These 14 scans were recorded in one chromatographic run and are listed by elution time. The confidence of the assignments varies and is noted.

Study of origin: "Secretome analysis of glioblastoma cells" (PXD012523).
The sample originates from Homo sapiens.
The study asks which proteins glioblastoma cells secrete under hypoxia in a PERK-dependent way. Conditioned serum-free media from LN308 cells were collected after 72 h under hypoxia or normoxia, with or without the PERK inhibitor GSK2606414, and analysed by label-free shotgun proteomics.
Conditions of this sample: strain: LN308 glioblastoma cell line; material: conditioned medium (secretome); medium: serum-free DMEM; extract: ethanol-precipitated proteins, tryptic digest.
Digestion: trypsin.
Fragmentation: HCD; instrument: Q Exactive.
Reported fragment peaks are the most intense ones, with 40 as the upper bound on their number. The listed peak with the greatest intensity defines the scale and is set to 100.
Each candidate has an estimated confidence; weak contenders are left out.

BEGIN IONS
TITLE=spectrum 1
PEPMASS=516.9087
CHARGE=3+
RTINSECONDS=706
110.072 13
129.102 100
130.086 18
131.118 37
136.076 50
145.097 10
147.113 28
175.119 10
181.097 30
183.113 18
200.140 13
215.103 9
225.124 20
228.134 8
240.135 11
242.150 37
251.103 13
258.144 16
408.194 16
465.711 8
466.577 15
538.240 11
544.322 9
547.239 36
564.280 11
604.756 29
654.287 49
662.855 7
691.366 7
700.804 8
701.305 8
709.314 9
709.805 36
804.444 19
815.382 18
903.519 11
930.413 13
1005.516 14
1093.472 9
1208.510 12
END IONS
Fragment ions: 147.113 is y1 +K | 564.280 is y4 +C(cam)KE | 815.382 is y6 +GH(cam) | 408.194 is y6^2 | 930.413 is y7 +D | 465.711 is y7^2 | 1093.472 is y8 +Y | 547.239 is y8^2 | 1208.510 is y9 +D | 604.756 is y9^2 | 654.287 is y10^2 +V | 242.150 is b2 +IQ | 129.102 is y1-H2O | 130.086 is y1-NH3 | 258.144 is y2-H2O | 538.240 is y8-H2O^2 | 709.314 is y11-H2O^2 | 709.805 is y11-NH3^2 | 225.124 is b2-NH3 | 200.140 is internal QV-CO | 215.103 is internal VD | 228.134 is internal QV | 110.072 is immonium H | 136.076 is immonium Y
Call: IQVDYDGH(cam)C(cam)KEK
How sure: 70%

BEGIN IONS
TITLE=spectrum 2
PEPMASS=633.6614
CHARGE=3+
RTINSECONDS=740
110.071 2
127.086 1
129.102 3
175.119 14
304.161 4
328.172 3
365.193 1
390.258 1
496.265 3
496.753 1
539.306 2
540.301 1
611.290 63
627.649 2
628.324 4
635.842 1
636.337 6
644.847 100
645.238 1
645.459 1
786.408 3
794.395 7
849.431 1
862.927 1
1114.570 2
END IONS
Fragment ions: 175.119 is y1 +R | 794.395 is y7 | 644.847 is y11^2 | 786.408 is y14^2 +PAD | 328.172 is b2 +(cam)-RN | 496.265 is b4 +PA | 611.290 is b5 +D | 496.753 is b8^2 +PQR | 862.927 is b15^2 | 635.842 is y11-H2O^2 | 636.337 is b11-H2O^2 | 627.649 is prec-H2O^3 | 110.071 is immonium H
Call: (cam)-RNPADPQRIPSNPSHR
How sure: 35%

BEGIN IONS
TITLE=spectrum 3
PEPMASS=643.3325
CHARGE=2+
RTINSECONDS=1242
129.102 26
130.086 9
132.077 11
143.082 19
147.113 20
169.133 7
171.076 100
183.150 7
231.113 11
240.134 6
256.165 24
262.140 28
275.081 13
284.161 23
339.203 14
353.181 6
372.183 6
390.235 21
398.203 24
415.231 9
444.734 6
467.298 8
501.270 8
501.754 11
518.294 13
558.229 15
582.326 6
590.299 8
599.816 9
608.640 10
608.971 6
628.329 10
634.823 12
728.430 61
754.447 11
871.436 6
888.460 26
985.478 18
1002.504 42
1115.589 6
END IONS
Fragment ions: 147.113 is y1 +K | 262.140 is y2 +D | 390.235 is y3 +K | 518.294 is y4 +Q | 728.430 is y6 +PI | 888.460 is y7 +C(cam) | 444.734 is y7^2 | 1002.504 is y8 +N | 501.754 is y8^2 | 1115.589 is y9 +I | 171.076 is b2 +(+26)-SG | 284.161 is b3 +I | 398.203 is b4 +N | 558.229 is b5 +C(cam) | 129.102 is y1-H2O | 130.086 is y1-NH3 | 501.270 is y4-NH3 | 871.436 is y7-NH3 | 985.478 is y8-NH3 | 143.082 is a2 | 256.165 is a3 | 634.823 is prec-NH3^2 | 275.081 is internal NC(cam) | 339.203 is internal PIQ | 467.298 is internal PIQK | 582.326 is internal PIQKD
Call: (+26)-SGINC(cam)PIQKDK
How sure: 85%
Modified residues: an acetaldehyde adduct on the N-terminus and carbamidomethylation on C5

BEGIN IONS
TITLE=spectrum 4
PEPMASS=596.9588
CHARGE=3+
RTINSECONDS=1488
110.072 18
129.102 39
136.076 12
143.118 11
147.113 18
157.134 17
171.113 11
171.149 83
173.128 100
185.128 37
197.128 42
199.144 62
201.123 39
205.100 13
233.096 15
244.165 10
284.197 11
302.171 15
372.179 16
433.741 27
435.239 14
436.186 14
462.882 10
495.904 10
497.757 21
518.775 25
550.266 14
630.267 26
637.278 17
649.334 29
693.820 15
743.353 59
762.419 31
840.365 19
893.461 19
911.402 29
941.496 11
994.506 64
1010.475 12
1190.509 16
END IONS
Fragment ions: 147.113 is y1 +K | 436.186 is y3 +C(cam)E | 630.267 is y5 +GH | 743.353 is y6 +L | 372.179 is y6^2 | 1190.509 is y11 | 199.144 is b2 +VV | 129.102 is y1-H2O | 840.365 is y7-H2O | 171.149 is a2 | 110.072 is immonium H
Call: VVVLM(cam)GSTSDLGHC(cam)EK
How sure: 25%

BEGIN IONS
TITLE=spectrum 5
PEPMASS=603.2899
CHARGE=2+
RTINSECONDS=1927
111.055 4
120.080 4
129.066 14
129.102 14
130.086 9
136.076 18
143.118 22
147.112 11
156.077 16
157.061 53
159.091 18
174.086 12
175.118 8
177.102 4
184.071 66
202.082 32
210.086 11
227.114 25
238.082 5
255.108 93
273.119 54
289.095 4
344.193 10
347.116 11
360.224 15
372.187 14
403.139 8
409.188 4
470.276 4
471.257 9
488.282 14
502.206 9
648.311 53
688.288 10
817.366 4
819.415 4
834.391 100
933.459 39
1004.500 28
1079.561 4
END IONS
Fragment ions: 147.112 is y1 +K | 360.224 is y3 +NV | 488.282 is y4 +Q | 648.311 is y5 +C(cam) | 834.391 is y6 +W | 933.459 is y7 +V | 1004.500 is y8 +A | 202.082 is b2 +(cam)-GS | 273.119 is b3 +A | 372.187 is b4 +V | 129.102 is y1-H2O | 130.086 is y1-NH3 | 471.257 is y4-NH3 | 817.366 is y6-NH3 | 409.188 is y6-NH3^2 | 184.071 is b2-H2O | 255.108 is b3-H2O | 174.086 is a2 | 344.193 is a4 | 289.095 is internal C(cam)Q | 347.116 is internal WC(cam) | 403.139 is internal C(cam)QN | 502.206 is internal C(cam)QNV | 159.091 is immonium W
Call: (cam)-GSAVWC(cam)QNVK
How sure: 75%

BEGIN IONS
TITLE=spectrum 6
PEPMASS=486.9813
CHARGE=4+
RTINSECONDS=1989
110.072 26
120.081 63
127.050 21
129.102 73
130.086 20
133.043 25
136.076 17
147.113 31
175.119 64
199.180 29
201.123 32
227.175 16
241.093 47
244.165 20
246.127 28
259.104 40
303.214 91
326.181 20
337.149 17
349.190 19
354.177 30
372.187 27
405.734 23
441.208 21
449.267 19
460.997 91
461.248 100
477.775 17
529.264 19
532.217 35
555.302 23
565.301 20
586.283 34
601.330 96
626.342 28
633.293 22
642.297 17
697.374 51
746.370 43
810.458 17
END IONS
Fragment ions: 175.119 is y1 +R | 303.214 is y2 +K | 555.302 is y4 +HD | 626.342 is y5 +A | 697.374 is y6 +A | 349.190 is y6^2 | 810.458 is y7 +I | 405.734 is y7^2 | 529.264 is y9^2 +SC(cam) | 586.283 is y10^2 +N | 259.104 is b2 +(cam)-NS | 372.187 is b3 +L | 532.217 is b4 +C(cam) | 642.297 is y11-NH3^2 | 241.093 is b2-H2O | 354.177 is b3-H2O | 201.123 is internal SL | 110.072 is immonium H | 133.043 is immonium C(cam)
Call: (cam)-NSLC(cam)IENSC(cam)IAAHDKR
How sure: 75%

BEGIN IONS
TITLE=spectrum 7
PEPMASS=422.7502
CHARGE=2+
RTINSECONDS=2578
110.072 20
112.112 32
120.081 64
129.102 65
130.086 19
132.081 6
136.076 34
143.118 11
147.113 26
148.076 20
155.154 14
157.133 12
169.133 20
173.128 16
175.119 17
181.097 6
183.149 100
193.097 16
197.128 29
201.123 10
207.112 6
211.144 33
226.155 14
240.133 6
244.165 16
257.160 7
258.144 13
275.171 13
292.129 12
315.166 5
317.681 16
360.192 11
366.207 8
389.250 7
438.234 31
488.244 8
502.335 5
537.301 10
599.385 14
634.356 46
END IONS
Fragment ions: 147.113 is y1 +K | 275.171 is y2 +Q | 438.234 is y3 +Y | 537.301 is y4 +V | 634.356 is y5 +P | 317.681 is y5^2 | 211.144 is b2 +(+26)-LA | 129.102 is y1-H2O | 130.086 is y1-NH3 | 257.160 is y2-H2O | 258.144 is y2-NH3 | 389.250 is b4-H2O | 112.112 is a1 | 183.149 is a2 | 169.133 is internal PV-CO | 197.128 is internal PV | 292.129 is internal YQ | 360.192 is internal PVY | 136.076 is immonium Y
Call: (+26)-LAPVYQK
How sure: 80%

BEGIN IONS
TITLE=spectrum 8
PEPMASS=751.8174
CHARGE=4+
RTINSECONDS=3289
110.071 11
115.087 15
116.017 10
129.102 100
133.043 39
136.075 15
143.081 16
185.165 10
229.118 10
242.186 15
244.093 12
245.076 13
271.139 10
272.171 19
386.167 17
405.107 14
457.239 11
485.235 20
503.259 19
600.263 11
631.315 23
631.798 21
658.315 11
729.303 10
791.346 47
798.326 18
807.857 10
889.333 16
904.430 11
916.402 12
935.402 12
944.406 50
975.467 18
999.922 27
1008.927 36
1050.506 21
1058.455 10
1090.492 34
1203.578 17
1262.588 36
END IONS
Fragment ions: 503.259 is y4 | 631.315 is y5 +Q | 791.346 is y6 +C(cam) | 904.430 is y7 +I | 975.467 is y8 +A | 1090.492 is y9 +D | 1203.578 is y10 +I | 807.857 is y13^2 +NC(cam)H | 944.406 is y16^2 +GTD | 1008.927 is y17^2 +E | 1058.455 is y18^2 +V | 143.081 is b2 +AA | 271.139 is b3 +Q | 386.167 is b4 +D | 485.235 is b5 +V | 600.263 is b6 +D | 729.303 is b7 +E | 889.333 is b8 +C(cam) | 136.075 is y2-NH3^2 | 935.402 is y16-H2O^2 | 999.922 is y17-H2O^2 | 115.087 is a2 | 457.239 is a5 | 229.118 is internal VE | 244.093 is internal QD | 245.076 is internal DE | 405.107 is internal DEC(cam) | 110.071 is immonium H | 133.043 is immonium C(cam)
Call: AAQDVDEC(cam)VEGTDNC(cam)HIDAIC(cam)QNTP(ox)R
How sure: 45%

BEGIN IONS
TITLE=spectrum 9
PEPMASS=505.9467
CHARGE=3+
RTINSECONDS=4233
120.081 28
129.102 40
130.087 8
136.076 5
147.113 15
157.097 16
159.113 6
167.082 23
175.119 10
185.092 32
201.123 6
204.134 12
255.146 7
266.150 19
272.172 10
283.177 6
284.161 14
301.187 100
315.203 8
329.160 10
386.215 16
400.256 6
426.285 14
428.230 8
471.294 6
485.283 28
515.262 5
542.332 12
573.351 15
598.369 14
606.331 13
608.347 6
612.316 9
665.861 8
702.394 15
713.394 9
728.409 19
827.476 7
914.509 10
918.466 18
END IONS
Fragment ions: 175.119 is y1 +R | 272.172 is y2 +P | 386.215 is y3 +N | 485.283 is y4 +V | 598.369 is y5 +L | 713.394 is y6 +D | 426.285 is b3 +(cam)-RVL | 573.351 is b4 +F | 702.394 is b5 +E | 918.466 is b7 +TD | 255.146 is y2-NH3 | 120.081 is immonium F
Call: (cam)-RVLFETDLVNPR
How sure: 70%

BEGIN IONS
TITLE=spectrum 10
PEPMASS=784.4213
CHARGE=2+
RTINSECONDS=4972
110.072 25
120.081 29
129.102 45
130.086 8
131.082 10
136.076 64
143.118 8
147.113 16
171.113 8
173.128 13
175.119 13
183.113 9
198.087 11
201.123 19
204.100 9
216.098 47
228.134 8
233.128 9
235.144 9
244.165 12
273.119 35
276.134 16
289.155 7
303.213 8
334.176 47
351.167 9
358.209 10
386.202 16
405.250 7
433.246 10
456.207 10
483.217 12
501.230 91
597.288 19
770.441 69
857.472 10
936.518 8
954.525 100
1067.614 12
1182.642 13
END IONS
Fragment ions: 147.113 is y1 +K | 770.441 is y8 | 857.472 is y9 +S | 954.525 is y10 +P | 1067.614 is y11 +L | 1182.642 is y12 +D | 216.098 is b2 +(cam)-TG | 273.119 is b3 +G | 386.202 is b4 +L | 501.230 is b5 +D | 129.102 is y1-H2O | 130.086 is y1-NH3 | 936.518 is y10-H2O | 198.087 is b2-H2O | 483.217 is b5-H2O | 131.082 is a1 | 358.209 is a4 | 143.118 is internal GL-CO | 171.113 is internal GL | 173.128 is internal SL-CO | 183.113 is internal SL-H2O | 201.123 is internal SL | 228.134 is internal GGL
Call: (cam)-TGGLDLPSPPTGASLK
How sure: 65%

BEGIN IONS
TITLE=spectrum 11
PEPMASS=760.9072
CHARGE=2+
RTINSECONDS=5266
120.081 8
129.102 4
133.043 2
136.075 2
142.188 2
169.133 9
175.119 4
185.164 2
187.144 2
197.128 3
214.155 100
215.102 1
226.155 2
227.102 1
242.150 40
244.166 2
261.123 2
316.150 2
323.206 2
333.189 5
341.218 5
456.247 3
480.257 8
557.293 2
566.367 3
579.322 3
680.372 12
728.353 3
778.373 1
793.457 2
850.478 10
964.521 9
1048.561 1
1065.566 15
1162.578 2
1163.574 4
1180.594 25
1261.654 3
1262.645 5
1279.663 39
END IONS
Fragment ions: 175.119 is y1 +R | 333.189 is y3 +GT | 480.257 is y4 +F | 579.322 is y5 +V | 680.372 is y6 +T | 793.457 is y7 +I | 850.478 is y8 +G | 964.521 is y9 +N | 1065.566 is y10 +T | 1180.594 is y11 +D | 1279.663 is y12 +V | 242.150 is b2 +(cam)-AI | 341.218 is b3 +V | 456.247 is b4 +D | 557.293 is b5 +T | 728.353 is b7 +NG | 1162.578 is y11-H2O | 1163.574 is y11-NH3 | 1261.654 is y12-H2O | 1262.645 is y12-NH3 | 323.206 is b3-H2O | 214.155 is a2 | 215.102 is internal VD | 316.150 is internal VDT | 120.081 is immonium F
Call: (cam)-AIVDTNGITVFGTR
How sure: 55%

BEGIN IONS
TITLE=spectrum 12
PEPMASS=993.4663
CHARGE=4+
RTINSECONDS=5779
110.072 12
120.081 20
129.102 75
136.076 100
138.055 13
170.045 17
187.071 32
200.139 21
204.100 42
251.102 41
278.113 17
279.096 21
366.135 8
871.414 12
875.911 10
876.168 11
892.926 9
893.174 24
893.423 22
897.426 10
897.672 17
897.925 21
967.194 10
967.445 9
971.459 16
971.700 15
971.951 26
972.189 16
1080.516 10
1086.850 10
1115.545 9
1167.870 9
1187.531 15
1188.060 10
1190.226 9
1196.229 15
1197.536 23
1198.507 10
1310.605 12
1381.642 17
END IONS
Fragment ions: 204.100 is y2 +NA | 279.096 is b2 +DY | 1197.536 is b10 | 1310.605 is b11 +L | 1381.642 is b12 +A | 187.071 is y2-NH3 | 251.102 is a2 | 200.139 is internal AK | 278.113 is internal YN | 110.072 is immonium H | 120.081 is immonium F | 136.076 is immonium Y
Call: DYFGAHTYELLAKPGQFIHTNWTGH(cam)GGTVSSSSYNA
How sure: 15%
Competing matches: DYFGAHTYELLAKPGQFIH(cam)TNWTGHGGTVSSSSYNA (prob. 15%)
Localization is not certain.

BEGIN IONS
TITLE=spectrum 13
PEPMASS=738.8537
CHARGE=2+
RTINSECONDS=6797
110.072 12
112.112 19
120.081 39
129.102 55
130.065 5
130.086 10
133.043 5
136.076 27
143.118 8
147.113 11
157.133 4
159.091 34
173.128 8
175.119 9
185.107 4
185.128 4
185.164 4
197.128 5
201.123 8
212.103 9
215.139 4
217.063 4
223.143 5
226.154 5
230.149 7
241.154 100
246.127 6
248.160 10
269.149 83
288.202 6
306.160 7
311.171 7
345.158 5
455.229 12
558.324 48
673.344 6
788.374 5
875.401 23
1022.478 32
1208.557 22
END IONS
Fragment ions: 147.113 is y1 +K | 248.160 is y2 +T | 558.324 is y5 +PNV | 673.344 is y6 +D | 788.374 is y7 +D | 875.401 is y8 +S | 1022.478 is y9 +F | 1208.557 is y10 +W | 269.149 is b2 +(+26)-EL | 455.229 is b3 +W | 129.102 is y1-H2O | 130.086 is y1-NH3 | 230.149 is y2-H2O | 241.154 is a2 | 173.128 is internal VT-CO | 201.123 is internal VT | 212.103 is internal PN | 311.171 is internal PNV | 120.081 is immonium F | 159.091 is immonium W
Call: (+26)-ELWFSDDPNVTK
How sure: 90%
Modified residues: an acetaldehyde adduct on the N-terminus

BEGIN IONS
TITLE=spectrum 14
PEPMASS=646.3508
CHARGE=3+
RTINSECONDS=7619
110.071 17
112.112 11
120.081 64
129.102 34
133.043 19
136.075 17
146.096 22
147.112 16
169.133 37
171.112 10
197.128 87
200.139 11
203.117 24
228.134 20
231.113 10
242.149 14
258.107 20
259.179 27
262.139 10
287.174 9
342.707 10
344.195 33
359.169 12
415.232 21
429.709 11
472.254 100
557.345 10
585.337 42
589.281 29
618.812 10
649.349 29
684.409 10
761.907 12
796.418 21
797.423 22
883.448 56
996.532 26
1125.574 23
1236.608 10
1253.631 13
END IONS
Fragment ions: 147.112 is y1 +K | 262.139 is y2 +D | 649.349 is y6 | 796.418 is y7 +F | 883.448 is y8 +S | 996.532 is y9 +I | 1125.574 is y10 +E | 1253.631 is y11 +Q | 761.907 is y14^2 +GLV | 797.423 is y15^2 +A | 197.128 is b2 +(+26)-LG | 344.195 is b3 +F | 415.232 is b4 +A | 472.254 is b5 +G | 585.337 is b6 +L | 684.409 is b7 +V | 129.102 is y1-H2O | 1236.608 is y11-NH3 | 618.812 is y11-NH3^2 | 112.112 is a1 | 169.133 is a2 | 557.345 is a6 | 171.112 is internal GL | 200.139 is internal VQ-CO | 228.134 is internal VQ | 242.149 is internal AGL | 258.107 is internal QE | 120.081 is immonium F
Call: (+26)-LGFAGLVQEISFGTTKDK
How sure: 90%
Modified residues: an acetaldehyde adduct on the N-terminus